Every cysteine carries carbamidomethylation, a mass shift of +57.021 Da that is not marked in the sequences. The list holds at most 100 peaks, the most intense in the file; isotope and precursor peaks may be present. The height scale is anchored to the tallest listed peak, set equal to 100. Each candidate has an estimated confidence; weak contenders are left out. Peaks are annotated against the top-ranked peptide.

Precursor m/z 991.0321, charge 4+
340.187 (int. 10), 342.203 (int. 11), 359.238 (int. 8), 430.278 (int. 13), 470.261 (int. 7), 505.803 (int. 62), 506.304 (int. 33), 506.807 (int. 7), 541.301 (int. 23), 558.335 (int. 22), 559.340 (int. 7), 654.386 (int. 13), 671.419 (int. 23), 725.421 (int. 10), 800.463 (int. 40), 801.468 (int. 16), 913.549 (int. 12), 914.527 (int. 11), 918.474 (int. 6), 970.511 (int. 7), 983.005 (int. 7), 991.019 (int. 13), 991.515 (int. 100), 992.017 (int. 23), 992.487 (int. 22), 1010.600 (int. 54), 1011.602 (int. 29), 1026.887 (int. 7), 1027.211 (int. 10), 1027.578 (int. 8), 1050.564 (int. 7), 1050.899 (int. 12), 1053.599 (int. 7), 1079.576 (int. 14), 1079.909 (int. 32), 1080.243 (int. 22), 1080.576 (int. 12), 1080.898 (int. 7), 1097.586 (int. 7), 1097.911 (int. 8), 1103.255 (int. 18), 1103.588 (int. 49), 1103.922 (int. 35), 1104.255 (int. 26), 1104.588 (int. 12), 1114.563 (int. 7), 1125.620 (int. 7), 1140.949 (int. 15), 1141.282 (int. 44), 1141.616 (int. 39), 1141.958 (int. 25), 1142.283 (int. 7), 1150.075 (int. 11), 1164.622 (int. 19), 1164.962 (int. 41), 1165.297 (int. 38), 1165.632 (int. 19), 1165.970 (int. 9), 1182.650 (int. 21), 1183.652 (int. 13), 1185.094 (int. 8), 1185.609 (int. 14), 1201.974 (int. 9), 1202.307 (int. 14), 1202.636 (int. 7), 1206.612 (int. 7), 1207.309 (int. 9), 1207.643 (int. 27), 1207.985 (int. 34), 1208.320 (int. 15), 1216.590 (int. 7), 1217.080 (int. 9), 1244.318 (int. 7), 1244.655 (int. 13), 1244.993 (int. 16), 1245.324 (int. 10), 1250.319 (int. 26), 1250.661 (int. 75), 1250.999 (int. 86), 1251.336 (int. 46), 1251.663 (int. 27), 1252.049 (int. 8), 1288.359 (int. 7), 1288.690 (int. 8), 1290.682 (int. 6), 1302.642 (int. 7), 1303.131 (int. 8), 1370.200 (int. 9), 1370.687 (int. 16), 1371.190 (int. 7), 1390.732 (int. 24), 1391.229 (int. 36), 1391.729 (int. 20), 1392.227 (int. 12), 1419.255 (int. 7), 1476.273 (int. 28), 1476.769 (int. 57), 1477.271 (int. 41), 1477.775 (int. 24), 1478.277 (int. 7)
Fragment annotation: internal PIE = 340.187, b3+ = 342.203, y3+ = 359.238, y4+ = 430.278, b4+ = 470.261, y9++ = 505.803, y9++ isotope = 506.304, y9++ 2nd isotope = 506.807, b5+ = 541.301, y5+ = 558.335, y5+ isotope = 559.340, b6+ = 654.386, y6+ = 671.419, b7+ = 725.421, y7+ = 800.463, y7+ isotope = 801.468, y8+ = 913.549, y18++ = 918.474, y9+ = 1010.600, y9+ isotope = 1011.602, y30+++ = 1026.887, y31+++ = 1050.564, y31+++ isotope = 1050.899, b11+ = 1053.599, y32+++ = 1079.576, y32+++ isotope = 1079.909, y32+++ 2nd isotope = 1080.243, y32+++ 3rd isotope = 1080.576, b33+++ = 1097.586, b33+++ isotope = 1097.911, y33+++ = 1103.255, y33+++ isotope = 1103.588, y33+++ 2nd isotope = 1103.922, y33+++ 3rd isotope = 1104.255, y10+ = 1125.620, y34+++ = 1140.949, y34+++ isotope = 1141.282, y34+++ 2nd isotope = 1141.616, y34+++ 3rd isotope = 1141.958, y35+++ = 1164.622, y35+++ isotope = 1164.962, y35+++ 2nd isotope = 1165.297, y35+++ 3rd isotope = 1165.632, y11+ = 1182.650, y11+ isotope = 1183.652, y23++ = 1185.094, y36+++ = 1207.309, y36+++ isotope = 1207.643, y36+++ 2nd isotope = 1207.985, y36+++ 3rd isotope = 1208.320, y37+++ = 1250.319, y37+++ isotope = 1250.661, y37+++ 2nd isotope = 1250.999, y37+++ 3rd isotope = 1251.336, y27++ = 1390.732, y27++ isotope = 1391.229, y27++ 2nd isotope = 1391.729, y27++ 3rd isotope = 1392.227, b30++ = 1476.273, b30++ isotope = 1476.769, b30++ 2nd isotope = 1477.271, b30++ 3rd isotope = 1477.775
Best hit: VIEQALASAGLKPSQVSFVEAHGTGTSLGDPIELQALAR
Confidence in the match: 99%
Runners-up: none in contention
PTMs: none
Chemical formula: C174H286N48O57
Precursor mass error: +0.9 ppm
Matched intensity: 76%
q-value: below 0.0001
Taxon: Myxococcus xanthus
Measured neutral mass: 3960.099 Da
Residues whose order the peaks leave open: V1-I2, G10-L11, P13-V16, S17-A21, H22-L28, L37-R39

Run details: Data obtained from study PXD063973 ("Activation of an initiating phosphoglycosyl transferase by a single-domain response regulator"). The sample analysed here came from Myxococcus xanthus DK 1622. Cleaved with trypsin. The mass spectrometer used was Orbitrap Exploris 480, with HCD as the fragmentation method.